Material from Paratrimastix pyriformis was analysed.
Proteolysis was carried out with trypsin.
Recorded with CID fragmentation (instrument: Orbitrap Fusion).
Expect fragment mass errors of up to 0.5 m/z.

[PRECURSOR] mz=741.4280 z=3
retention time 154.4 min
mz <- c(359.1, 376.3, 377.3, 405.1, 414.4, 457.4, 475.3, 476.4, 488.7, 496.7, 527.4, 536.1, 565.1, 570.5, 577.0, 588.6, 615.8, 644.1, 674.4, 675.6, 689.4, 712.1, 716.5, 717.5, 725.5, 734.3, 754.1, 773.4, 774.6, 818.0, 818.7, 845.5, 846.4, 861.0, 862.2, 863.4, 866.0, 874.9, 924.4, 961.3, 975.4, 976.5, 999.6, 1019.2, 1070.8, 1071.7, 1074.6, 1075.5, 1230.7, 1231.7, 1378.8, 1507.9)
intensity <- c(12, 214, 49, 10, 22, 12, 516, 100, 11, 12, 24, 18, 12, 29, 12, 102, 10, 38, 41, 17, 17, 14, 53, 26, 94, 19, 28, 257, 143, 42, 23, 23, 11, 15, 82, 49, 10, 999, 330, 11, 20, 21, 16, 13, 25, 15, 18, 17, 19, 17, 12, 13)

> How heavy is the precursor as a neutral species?
2221.262 Da [(m/z − 1.00728) × 3].

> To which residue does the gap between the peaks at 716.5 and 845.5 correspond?
The interval measures 129.0 and matches glutamate (E), residue mass 129.0.

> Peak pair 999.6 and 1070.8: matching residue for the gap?
Observed difference: 71.2. Matching residue: alanine (A). Residue mass: 71.0.

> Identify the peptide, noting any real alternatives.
{"(tmt)-AILFVPEAC(cam)FEQIVK(tmt)": "99%"}

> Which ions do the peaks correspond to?
  376.3 y_1
  377.3 y_1 isotope
  414.4 b_2
  475.3 y_2
  476.4 y_2 isotope
  527.4 b_3
  570.5 y_3-18
  588.6 y_3
  674.4 b_4
  675.6 b_4 isotope
  716.5 y_4
  717.5 y_4 isotope
  725.5 y_10^2+
  754.1 b_11^2+
  773.4 b_5
  774.6 b_5 isotope
  818.0 b_12^2+
  845.5 y_5
  846.4 y_5 isotope
  874.9 b_13^2+
  924.4 b_14^2+
  999.6 b_7
  1070.8 b_8
  1071.7 b_8 isotope

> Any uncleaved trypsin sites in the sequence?
There are none.

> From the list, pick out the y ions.
y1, y2, y3, y4, y5 and y10.

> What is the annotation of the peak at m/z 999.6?
That peak, m/z 999.6, is b_7: the first 7 residues (AILFVPE), charge 1+.